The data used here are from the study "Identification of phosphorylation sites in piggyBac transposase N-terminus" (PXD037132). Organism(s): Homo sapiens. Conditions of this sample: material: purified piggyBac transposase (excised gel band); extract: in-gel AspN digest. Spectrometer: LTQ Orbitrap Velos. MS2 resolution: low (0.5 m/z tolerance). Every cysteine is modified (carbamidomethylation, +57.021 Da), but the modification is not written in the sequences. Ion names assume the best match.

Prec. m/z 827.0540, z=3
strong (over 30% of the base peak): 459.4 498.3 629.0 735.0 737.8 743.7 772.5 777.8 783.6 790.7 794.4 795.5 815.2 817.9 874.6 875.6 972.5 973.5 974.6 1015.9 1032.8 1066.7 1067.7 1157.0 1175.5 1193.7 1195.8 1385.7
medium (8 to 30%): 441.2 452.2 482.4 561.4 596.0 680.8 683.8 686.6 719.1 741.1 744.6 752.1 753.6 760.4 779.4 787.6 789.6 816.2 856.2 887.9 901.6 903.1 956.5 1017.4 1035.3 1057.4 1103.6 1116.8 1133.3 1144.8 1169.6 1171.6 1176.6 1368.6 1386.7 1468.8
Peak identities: no assignments
Shortlist: unknown
Precursor neutral mass: 2478.140 Da